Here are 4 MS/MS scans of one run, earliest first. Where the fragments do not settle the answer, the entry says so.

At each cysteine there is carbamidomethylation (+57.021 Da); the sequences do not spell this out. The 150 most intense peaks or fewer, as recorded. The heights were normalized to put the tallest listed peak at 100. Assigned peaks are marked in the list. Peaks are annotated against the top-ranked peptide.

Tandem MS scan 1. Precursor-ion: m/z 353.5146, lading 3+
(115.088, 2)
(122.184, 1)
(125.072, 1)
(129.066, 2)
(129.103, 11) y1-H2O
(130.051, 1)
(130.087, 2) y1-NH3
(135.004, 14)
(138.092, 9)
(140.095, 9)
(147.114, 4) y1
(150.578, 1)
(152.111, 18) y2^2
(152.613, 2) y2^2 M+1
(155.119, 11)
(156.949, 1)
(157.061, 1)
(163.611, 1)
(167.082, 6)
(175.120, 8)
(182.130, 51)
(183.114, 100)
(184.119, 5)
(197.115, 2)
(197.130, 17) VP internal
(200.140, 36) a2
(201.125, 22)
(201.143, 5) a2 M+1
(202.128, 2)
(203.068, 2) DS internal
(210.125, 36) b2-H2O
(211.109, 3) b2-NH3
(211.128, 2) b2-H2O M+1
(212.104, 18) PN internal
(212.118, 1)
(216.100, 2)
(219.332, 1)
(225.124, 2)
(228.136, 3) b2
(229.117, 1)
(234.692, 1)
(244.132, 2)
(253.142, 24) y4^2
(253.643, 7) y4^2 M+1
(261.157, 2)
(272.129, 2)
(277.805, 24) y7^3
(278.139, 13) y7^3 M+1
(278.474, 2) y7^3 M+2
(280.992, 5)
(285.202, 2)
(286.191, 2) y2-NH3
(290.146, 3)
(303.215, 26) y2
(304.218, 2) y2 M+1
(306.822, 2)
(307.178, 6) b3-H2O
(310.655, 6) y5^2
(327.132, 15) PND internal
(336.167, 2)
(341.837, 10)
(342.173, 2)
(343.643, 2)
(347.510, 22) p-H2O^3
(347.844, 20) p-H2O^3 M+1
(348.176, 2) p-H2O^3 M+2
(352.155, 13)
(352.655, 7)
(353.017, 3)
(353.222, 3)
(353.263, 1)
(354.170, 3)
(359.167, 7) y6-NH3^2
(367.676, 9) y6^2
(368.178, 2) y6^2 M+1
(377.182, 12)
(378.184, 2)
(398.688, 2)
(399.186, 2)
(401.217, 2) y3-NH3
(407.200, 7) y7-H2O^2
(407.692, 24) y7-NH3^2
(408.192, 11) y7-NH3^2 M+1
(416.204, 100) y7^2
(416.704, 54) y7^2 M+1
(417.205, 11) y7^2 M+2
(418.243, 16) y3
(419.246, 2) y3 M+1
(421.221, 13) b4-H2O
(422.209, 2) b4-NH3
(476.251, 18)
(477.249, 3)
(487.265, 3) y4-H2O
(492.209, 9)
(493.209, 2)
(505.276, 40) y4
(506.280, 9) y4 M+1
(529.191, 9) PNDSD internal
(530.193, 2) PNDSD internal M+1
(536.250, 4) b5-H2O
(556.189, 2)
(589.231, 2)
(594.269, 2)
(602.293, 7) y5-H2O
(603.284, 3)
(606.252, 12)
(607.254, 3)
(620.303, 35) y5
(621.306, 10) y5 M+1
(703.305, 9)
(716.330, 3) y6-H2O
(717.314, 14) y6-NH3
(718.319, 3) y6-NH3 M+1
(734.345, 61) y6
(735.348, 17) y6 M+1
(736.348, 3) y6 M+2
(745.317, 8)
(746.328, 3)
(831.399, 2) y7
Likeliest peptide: QVPNDSDRK
Probability: 99%
Alternatives: none
Mass error: +6.4 ppm

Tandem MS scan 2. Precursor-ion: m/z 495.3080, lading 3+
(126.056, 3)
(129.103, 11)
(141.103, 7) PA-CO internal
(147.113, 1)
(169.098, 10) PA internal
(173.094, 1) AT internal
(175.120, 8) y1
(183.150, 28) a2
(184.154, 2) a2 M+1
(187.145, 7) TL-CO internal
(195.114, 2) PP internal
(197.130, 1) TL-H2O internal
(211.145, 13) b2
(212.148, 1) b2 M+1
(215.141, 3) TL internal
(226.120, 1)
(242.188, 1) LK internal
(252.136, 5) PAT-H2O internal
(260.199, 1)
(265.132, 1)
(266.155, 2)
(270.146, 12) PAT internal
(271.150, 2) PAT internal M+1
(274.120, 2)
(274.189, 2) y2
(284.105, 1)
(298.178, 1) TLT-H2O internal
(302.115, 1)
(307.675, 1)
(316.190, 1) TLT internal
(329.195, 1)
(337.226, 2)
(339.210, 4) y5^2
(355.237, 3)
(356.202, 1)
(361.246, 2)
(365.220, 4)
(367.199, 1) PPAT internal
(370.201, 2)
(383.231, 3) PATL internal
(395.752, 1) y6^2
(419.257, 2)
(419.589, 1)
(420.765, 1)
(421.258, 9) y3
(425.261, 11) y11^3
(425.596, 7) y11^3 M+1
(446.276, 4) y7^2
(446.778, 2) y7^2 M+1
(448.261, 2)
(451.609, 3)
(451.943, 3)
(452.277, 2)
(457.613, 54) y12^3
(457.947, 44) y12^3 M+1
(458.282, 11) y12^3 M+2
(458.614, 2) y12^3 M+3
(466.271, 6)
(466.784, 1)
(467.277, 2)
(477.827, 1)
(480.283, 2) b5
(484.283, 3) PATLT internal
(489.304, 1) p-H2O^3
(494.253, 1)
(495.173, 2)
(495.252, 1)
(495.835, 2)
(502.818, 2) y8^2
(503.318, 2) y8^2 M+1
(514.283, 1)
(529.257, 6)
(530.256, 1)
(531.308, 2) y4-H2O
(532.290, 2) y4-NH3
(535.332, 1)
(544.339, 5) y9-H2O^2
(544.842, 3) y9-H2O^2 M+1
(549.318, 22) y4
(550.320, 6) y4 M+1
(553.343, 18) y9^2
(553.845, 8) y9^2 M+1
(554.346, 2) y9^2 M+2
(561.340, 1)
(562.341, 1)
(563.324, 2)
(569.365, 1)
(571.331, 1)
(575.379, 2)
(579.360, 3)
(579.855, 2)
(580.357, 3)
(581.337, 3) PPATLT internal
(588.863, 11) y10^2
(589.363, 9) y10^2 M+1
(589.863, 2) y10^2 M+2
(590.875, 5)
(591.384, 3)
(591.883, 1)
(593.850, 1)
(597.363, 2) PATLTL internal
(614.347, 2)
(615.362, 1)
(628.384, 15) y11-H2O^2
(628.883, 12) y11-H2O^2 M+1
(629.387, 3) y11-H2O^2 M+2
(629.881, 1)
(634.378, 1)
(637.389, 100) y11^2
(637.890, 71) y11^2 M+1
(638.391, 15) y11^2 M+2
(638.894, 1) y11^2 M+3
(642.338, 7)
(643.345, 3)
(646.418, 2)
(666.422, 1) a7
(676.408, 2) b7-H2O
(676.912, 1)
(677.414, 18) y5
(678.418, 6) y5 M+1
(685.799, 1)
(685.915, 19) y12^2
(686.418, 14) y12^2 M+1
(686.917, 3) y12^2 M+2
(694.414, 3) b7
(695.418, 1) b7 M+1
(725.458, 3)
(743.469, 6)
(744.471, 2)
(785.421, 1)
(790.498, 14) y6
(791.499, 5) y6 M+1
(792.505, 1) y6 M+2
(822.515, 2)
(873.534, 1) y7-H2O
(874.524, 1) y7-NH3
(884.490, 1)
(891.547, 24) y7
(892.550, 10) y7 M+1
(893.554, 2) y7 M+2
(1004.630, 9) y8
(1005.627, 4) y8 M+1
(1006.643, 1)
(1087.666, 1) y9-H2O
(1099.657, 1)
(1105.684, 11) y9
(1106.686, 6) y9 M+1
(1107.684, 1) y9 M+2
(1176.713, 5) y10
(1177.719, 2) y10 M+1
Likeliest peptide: LPPATLTLKQFVR
Probability: 99%
Alternatives: none
Mass error: +6.7 ppm

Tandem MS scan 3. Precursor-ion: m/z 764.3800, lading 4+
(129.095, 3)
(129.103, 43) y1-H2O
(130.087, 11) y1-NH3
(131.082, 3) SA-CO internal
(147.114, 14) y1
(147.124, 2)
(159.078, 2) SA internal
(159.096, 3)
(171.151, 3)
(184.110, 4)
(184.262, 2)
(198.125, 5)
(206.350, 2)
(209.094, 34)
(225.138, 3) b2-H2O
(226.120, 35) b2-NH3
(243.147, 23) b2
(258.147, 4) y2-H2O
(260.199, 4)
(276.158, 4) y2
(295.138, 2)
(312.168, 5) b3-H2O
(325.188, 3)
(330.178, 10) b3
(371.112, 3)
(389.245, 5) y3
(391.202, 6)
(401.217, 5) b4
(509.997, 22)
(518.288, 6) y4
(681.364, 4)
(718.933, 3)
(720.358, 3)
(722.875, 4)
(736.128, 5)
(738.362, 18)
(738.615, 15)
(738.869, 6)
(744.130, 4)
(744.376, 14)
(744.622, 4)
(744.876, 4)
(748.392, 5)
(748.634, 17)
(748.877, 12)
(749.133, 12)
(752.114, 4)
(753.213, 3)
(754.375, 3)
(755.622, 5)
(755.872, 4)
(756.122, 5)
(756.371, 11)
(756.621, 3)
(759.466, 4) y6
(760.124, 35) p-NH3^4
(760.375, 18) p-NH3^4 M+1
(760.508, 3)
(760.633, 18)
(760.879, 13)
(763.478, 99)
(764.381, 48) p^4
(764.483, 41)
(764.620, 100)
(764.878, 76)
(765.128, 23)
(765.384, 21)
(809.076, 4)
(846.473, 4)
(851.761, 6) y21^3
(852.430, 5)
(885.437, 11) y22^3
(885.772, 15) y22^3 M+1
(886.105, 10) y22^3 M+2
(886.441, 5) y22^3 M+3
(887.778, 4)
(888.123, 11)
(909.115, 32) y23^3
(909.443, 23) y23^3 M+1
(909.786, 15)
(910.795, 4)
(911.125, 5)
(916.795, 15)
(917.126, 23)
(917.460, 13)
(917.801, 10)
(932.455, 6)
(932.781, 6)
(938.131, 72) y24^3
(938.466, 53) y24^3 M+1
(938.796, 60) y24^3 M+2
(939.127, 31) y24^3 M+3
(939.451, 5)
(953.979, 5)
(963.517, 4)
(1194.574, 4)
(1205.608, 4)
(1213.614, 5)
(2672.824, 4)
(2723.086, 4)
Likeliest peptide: NKSATEEDTIRMMITQGNM(+15.99)QLKELEK
Probability: 65%
Alternatives: NKSATEEDTIRMM(+15.99)ITQGNMQLKELEK (15%); NKSATEEDTIRM(+15.99)MITQGNMQLKELEK (10%)

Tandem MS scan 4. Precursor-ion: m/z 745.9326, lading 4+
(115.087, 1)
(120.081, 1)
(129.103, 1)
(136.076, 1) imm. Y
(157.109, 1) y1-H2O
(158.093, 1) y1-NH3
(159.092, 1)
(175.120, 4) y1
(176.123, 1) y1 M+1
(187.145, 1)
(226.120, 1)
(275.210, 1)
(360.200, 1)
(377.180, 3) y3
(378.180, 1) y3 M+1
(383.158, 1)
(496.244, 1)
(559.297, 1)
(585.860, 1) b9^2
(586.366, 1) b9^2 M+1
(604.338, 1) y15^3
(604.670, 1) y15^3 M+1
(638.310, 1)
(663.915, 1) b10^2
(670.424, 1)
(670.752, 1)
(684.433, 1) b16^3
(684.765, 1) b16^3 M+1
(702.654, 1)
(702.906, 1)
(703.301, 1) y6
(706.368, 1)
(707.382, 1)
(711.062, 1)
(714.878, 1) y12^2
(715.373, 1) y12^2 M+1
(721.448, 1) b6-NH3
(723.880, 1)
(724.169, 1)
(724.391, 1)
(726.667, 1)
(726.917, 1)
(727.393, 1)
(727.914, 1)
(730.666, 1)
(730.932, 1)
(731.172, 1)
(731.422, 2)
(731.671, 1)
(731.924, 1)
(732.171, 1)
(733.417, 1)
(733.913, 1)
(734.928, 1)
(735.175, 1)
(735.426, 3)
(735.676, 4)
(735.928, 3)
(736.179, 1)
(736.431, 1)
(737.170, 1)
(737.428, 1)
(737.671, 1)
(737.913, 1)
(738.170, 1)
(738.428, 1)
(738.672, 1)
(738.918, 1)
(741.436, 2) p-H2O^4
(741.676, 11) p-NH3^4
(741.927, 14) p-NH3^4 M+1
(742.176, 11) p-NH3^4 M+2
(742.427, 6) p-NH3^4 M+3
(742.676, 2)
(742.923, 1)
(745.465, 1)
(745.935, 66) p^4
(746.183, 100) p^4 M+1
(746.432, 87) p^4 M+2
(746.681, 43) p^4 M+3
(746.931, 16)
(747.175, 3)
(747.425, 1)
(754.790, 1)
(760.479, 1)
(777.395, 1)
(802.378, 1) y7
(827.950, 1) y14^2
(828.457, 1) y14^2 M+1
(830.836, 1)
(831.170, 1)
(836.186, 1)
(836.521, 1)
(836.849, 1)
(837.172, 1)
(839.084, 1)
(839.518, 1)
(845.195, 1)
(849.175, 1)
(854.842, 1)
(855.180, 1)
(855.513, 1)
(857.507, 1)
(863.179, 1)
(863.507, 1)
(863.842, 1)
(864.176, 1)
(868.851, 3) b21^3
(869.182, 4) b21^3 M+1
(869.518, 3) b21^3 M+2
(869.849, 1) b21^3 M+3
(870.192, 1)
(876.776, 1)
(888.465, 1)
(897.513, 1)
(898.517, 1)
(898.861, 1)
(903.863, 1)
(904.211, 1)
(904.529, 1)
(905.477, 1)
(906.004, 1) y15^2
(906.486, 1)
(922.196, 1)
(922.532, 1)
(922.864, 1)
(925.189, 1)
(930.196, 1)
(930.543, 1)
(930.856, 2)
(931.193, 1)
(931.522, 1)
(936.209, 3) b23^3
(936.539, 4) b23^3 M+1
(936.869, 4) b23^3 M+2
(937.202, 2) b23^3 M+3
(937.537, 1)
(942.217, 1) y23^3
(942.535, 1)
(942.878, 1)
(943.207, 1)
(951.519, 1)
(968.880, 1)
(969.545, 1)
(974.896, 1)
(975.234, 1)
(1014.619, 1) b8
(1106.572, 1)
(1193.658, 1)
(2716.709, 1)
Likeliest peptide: RQQVLLLYRRILQTIRQVPNDSDR
Probability: 90%
Alternatives: none
Mass error: +5.7 ppm

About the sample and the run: The sample was obtained from Homo sapiens. Digestion: trypsin. The spectra were recorded with HCD fragmentation.